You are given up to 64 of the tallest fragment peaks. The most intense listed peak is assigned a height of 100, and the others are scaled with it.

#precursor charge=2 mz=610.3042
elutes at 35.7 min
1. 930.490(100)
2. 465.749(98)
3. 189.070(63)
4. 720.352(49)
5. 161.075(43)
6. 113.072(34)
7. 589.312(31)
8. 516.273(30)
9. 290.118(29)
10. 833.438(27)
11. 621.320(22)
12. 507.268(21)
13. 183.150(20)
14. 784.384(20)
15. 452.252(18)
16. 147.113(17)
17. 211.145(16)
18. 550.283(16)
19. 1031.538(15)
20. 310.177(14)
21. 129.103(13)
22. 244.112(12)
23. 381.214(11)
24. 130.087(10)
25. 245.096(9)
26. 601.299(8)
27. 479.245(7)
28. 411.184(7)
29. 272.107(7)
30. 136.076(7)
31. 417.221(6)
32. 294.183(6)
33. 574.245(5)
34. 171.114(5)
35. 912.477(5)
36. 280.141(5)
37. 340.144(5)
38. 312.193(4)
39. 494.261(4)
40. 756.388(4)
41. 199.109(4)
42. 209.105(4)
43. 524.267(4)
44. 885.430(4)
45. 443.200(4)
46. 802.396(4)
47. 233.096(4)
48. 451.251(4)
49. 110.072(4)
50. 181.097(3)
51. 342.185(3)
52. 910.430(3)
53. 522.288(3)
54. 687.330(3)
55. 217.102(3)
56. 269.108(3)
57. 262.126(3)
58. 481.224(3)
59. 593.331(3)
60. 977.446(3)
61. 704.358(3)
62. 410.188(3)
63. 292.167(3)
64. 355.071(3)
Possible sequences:
- GMTPLMHAAYK - secure, 99%
Modified residues: none; Formula: C54H86N14O14S2; Precursor mass error: +4.0 ppm; Explained intensity: 84%; Residues the ladder does not order: G1-M2
Interpreted peaks:
147.11  y1+
310.18  y2+
381.21  y3+
452.25  y4+
589.31  y5+
720.35  y6+
833.44  y7+
417.22  y7++
930.49  y8+
465.75  y8++
1031.54  y9+
516.27  y9++
189.07  b2+
290.12  b3+
910.43  b9+
129.10  y1-H2O+
130.09  y1-NH3+
292.17  y2-H2O+
507.27  y9-H2O++
272.11  b3-H2O+
161.08  a2+
262.13  a3+
601.30  prec-H2O++
171.11  internal TP-CO
181.10  internal TP-H2O
183.15  internal PL-CO
199.11  internal TP
209.11  internal HA
211.15  internal PL
233.10  internal MT
269.11  internal MH
280.14  internal HAA
294.18  internal TPL-H2O
312.19  internal TPL
340.14  internal MHA
342.19  internal PLM
411.18  internal MHAA
479.25  internal PLMH
550.28  internal PLMHA
621.32  internal PLMHAA
110.07  imm H
136.08  imm Y

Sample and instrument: The analysed material came from Homo sapiens. The fragments were produced by HCD.